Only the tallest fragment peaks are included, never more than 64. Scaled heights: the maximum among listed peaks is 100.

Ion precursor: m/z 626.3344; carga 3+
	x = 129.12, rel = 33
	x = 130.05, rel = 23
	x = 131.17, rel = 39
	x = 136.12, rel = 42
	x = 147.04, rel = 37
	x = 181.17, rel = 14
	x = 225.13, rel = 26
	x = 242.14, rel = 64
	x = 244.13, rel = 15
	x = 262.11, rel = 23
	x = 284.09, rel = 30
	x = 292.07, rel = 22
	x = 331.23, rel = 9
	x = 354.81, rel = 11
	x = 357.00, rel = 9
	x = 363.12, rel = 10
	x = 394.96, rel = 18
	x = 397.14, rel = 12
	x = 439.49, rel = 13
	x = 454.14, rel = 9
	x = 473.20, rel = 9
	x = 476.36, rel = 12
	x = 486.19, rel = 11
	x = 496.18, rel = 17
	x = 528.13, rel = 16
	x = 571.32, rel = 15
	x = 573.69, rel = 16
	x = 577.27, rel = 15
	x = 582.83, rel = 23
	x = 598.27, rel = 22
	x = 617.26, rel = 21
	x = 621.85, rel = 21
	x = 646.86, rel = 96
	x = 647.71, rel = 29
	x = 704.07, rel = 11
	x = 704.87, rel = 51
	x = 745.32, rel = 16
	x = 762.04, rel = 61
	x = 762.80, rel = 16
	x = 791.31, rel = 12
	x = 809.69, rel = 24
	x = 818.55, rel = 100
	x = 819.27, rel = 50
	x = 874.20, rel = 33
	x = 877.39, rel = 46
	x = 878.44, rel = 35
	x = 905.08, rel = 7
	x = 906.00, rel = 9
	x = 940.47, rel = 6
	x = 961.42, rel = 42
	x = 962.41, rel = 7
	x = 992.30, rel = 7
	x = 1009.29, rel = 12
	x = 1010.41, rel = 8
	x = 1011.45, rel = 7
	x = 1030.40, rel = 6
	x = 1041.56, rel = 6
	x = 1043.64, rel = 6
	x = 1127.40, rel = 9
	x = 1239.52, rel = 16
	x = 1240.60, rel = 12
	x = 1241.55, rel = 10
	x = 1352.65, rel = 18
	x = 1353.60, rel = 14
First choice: LQLDDPSRVQQAELHK (very strong)
Modified residues: none | Error: +0.6 ppm | Matched intensity: 39% | Backbone bonds with an ion: 9 of 15 | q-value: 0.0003 | Source protein: acetyl-CoA carboxylase (acaca.S, A0A1L8H7I7) | Protein's organism: Xenopus laevis | Precursor neutral mass: 1875.981 Da | Residues whose order the peaks leave open: L1-Q2, S7-Q10, Q11-E13
Annotated peaks:
129.12	y1-H2O
147.04	y1
225.13	b2-NH3
242.14	b2
284.09	y2
363.12	y6(2+)
397.14	y3
454.14	b8-H2O(2+)
577.27	b10(2+)
598.27	y10(2+)
646.86	y11(2+)
704.87	y12(2+)
762.04	y13(2+)
818.55	y14(2+)

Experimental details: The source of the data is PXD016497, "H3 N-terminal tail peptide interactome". Derived from Xenopus laevis. Recorded for this sample: material: egg extract; extract: biotinylated H3.3 N-terminal tail peptide pull-down, streptavidin beads. Protein cleavage by trypsin. Peptides were fragmented with HCD and the spectra were recorded on Orbitrap Fusion. Fragment masses are of low resolution, good to about 0.5 m/z.